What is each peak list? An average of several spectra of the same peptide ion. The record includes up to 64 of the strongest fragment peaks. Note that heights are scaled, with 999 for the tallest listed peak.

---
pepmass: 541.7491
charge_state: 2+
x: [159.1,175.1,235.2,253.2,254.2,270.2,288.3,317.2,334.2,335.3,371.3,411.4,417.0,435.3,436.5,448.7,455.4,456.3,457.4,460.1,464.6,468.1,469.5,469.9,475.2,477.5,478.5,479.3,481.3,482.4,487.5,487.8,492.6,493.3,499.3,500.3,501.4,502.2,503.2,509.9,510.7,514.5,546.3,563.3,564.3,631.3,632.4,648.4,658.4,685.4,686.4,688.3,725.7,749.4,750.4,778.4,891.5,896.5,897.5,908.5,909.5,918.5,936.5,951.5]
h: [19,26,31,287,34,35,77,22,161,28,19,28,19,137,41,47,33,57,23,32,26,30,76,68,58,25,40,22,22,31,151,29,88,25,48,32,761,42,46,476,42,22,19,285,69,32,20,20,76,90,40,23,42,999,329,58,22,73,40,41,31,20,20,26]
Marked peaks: 175.1 = y1 +R, 288.3 = y2 +L, 435.3 = y3 +M[Oxidation], 563.3 = y4 +Q, 749.4 = y5 +W, 896.5 = y6 +M[Oxidation], 334.2 = b2 +WM[Oxidation], 648.4 = b4 +WQ, 908.5 = b6 +M[Oxidation]L, 546.3 = y4-NH3, 631.3 = b4-NH3, 778.4 = b5-NH3, 891.5 = b6-NH3, 564.3 = y4 iso1, 750.4 = y5 iso1, 897.5 = y6 iso1, 909.5 = b6 iso1
Possible sequences: {"WM[Oxidation]WQM[Oxidation]LR": "99%"}
Modifications: oxidation on M2 and oxidation on M5
Monoisotopic mass: 1081.4837 Da
Cleavages seen: 6 of 6
Organism: Escherichia coli

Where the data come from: Source species: Escherichia coli. The spectra were recorded with CID fragmentation. Fragment m/z values are accurate only to about 0.5.